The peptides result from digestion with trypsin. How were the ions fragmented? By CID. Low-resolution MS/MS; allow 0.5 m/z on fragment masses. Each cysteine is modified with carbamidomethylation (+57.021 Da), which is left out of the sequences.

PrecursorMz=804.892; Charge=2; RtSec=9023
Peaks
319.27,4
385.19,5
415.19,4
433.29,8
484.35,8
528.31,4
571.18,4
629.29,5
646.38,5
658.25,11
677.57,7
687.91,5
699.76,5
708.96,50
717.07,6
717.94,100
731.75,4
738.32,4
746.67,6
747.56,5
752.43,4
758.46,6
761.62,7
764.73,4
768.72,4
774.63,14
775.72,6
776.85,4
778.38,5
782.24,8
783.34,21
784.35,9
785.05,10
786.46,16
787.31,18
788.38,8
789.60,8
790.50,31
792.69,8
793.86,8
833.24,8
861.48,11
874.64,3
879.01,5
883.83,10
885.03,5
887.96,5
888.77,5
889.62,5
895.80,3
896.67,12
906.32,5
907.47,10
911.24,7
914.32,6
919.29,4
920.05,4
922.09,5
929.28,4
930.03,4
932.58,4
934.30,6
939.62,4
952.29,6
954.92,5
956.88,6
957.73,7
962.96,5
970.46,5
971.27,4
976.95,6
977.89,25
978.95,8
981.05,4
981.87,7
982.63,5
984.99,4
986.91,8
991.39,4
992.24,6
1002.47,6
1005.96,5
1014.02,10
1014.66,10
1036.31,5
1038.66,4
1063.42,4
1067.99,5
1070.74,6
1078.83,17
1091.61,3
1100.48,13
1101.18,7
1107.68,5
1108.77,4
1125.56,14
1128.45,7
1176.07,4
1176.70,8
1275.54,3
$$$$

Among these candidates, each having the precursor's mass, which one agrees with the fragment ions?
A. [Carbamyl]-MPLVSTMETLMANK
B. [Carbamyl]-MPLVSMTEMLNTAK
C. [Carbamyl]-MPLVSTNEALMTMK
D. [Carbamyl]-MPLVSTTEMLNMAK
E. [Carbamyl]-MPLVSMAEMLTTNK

Candidate B.

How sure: 90%
Fragment ions:
319.27 y3
385.19 b3
433.29 y4
484.35 b4
528.31 y5-H2O
571.18 b5
708.96 y13-H2O²⁺
717.94 y13²⁺
907.47 y8
932.58 b8
1038.66 y9
1063.42 b9
1125.56 y10
1176.70 b10